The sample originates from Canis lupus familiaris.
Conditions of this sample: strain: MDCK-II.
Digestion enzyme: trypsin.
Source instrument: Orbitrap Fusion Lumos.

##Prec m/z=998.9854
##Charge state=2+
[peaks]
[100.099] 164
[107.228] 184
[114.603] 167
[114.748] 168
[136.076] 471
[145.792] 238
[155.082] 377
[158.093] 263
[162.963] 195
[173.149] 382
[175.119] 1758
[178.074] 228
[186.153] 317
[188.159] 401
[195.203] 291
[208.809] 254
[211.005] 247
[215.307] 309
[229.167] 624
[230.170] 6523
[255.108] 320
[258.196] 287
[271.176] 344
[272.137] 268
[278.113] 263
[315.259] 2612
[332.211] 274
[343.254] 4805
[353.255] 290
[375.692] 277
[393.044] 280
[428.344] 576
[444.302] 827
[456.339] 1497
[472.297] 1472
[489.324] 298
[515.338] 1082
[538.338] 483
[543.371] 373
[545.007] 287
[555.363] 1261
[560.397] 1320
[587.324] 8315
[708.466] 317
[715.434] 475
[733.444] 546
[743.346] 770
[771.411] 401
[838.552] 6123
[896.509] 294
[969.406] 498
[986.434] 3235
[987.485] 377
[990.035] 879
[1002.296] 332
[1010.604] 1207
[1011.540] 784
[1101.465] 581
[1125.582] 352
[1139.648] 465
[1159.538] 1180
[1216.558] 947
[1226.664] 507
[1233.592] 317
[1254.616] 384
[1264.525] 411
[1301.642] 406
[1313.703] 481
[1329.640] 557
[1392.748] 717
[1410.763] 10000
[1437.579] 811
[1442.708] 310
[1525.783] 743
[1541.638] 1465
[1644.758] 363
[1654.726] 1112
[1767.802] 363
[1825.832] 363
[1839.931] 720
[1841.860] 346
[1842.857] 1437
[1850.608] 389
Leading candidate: (tmt)-LISW(kyn)YDNEFGYSNR
Conf.: 0.45
Alternatives: (tmt)-IISW(kyn)YDNEFGYSNR (0.45)
Neutral mass: 1995.956 Da
Annotation (best match): 175.119 [y1]; 743.346 [y6]; 986.434 [y8]; 1101.465 [y9]; 1264.525 [y10]; 1541.638 [y12]; 1654.726 [y13]; 343.254 [b1]; 456.339 [b2]; 543.371 [b3]; 733.444 [b4]; 896.509 [b5]; 1011.540 [b6]; 1125.582 [b7]; 1254.616 [b8]; 158.093 [y1-NH3]; 272.137 [y2-NH3]; 969.406 [y8-NH3]; 1437.579 [y11-NH3]; 715.434 [b4-H2O]; 315.259 [a1]; 428.344 [a2]; 136.076 [immonium Y]; 230.170 [intact tag]